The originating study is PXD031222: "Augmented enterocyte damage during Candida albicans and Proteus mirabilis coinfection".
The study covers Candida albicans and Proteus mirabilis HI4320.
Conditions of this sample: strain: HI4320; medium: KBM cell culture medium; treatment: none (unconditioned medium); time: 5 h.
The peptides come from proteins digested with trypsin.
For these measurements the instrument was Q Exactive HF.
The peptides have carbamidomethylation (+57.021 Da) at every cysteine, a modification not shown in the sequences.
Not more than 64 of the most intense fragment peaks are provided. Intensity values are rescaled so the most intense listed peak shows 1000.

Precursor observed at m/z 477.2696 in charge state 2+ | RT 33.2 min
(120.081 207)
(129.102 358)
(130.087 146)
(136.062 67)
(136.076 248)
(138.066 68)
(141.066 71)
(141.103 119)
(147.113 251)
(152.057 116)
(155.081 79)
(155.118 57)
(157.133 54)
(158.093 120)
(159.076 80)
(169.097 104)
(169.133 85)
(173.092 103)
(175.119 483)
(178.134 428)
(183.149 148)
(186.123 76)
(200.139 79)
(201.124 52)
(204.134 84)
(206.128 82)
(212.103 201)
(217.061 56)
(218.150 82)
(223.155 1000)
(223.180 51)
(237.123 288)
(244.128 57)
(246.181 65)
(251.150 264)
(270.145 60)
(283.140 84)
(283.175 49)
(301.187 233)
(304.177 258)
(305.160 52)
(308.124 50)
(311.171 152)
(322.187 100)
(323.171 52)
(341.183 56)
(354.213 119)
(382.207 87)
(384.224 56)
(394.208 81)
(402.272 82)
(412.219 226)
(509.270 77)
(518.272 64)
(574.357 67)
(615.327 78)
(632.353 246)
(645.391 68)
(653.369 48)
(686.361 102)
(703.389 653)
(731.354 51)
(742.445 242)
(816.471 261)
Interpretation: HIAPNVFR (98%)
Chemical formula: C44H68N14O10
Monoisotopic mass: 952.5243 Da
Precursor mass error: +0.4 ppm
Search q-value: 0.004
From protein: Phosphoglucosamine mutase (glmM, B4F2B5)
Protein's organism: Proteus mirabilis
Neutral mass: 952.525 Da
Peptide ends: one end was not made by the enzyme
Order taken from the database: P4-V6
Interpreted peaks:
mz,ion
120.081,F immonium
141.103,internal AP-CO
158.093,y1-NH3
169.097,internal AP
175.119,y1
212.103,internal PN
223.155,a2
251.150,b2
283.140,internal APN
304.177,b3-H2O
305.160,y2-NH3
311.171,internal PNV
322.187,b3
382.207,internal APNV
518.272,y4-NH3
615.327,b6-NH3
632.353,b6
686.361,y6-NH3
703.389,y6
816.471,y7